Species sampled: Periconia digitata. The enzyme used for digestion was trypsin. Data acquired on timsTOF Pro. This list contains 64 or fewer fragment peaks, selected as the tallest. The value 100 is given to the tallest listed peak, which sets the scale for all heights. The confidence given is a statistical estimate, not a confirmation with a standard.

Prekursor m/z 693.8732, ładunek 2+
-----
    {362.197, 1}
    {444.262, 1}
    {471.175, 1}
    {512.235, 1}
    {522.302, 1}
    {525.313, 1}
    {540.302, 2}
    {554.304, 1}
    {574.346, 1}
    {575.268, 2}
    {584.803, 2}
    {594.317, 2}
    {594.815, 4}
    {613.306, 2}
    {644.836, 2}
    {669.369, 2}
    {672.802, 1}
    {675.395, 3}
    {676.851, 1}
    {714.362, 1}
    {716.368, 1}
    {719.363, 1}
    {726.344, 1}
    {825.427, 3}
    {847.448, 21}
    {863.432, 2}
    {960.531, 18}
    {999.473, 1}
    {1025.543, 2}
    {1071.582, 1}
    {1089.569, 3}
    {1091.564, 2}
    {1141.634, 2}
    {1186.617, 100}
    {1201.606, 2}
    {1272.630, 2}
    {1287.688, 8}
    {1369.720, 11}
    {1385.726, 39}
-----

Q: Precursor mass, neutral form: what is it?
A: 1385.732 Da, from (m/z − 1.00728) × 2.

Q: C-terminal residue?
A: Lysine, K.

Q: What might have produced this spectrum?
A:
* VTPELGDTLVSQK: very high, 99%

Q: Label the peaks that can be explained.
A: {"362.197": "y3+", "540.302": "b5+", "574.346": "y5+", "584.803": "y11-H2O++", "675.395": "y6+", "847.448": "y8+", "960.531": "y9+", "1025.543": "b10+", "1071.582": "y10-H2O+", "1089.569": "y10+", "1186.617": "y11+", "1287.688": "y12+"}

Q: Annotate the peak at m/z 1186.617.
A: The annotation at m/z 1186.617 is y11+, which stands for the last 11 residues (PELGDTLVSQK), charge 1+.

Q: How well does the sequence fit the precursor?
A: The calculated m/z comes out at 693.8774, for an error of -6.0 ppm.